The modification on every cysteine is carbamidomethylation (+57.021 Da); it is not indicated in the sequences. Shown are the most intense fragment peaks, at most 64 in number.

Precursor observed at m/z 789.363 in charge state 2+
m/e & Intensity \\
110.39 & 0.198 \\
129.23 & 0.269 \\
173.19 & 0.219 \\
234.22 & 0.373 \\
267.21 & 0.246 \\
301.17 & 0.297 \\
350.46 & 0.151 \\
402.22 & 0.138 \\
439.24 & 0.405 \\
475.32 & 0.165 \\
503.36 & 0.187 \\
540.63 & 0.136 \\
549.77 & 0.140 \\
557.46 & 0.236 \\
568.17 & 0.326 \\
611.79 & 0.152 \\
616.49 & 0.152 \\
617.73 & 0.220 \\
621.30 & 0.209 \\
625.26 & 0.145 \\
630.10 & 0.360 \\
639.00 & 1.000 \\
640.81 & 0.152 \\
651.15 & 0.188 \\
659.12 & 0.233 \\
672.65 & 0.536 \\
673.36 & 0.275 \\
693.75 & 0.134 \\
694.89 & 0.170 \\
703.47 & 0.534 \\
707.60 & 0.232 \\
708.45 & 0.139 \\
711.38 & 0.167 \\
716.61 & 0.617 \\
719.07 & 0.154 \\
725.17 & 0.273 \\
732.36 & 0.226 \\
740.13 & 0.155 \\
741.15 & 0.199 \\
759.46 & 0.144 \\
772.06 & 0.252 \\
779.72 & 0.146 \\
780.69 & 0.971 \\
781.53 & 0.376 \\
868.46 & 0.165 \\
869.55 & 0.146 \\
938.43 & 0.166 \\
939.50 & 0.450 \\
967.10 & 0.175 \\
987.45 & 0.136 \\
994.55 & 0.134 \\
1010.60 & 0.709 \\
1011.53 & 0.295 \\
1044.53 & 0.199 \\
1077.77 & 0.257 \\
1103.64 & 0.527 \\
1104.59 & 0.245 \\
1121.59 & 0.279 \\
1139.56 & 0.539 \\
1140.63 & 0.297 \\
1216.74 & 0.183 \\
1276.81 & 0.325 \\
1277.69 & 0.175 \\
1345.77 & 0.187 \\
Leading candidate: TAEHEAAQQDLQSK plus a sodium ion in place of a proton (+21.982 Da), site not determined - 90%
Source protein: Kinectin (KTN1, Q86UP2) | Location: 508-521 | Organism: Homo sapiens | Neutral mass: 1576.711 Da
Peak assignments: {"y_1-H2O": 129.23, "b_2": 173.19, "y_2": 234.22, "b_4": 439.24, "y_4": 475.32, "b_5": 568.17, "b_6-H2O": 621.30, "y_11++": 639.00, "y_12++": 703.47, "b_13++": 716.61, "precursor-H2O++": 780.69, "y_7": 868.46, "y_8": 939.50, "y_9": 1010.60, "y_9 M+1": 1011.53, "b_10": 1103.64, "b_10 M+1": 1104.59, "y_10-H2O": 1121.59, "y_10": 1139.56, "y_10 M+1": 1140.63, "b_11": 1216.74, "y_11": 1276.81, "y_11 M+1": 1277.69}

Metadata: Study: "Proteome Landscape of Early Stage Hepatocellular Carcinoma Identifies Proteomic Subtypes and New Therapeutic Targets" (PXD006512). Sample from Homo sapiens. The digesting enzyme was trypsin. Acquisition details: instrument Orbitrap Fusion, fragmentation HCD. The fragment scans are low resolution (about ±0.5 m/z).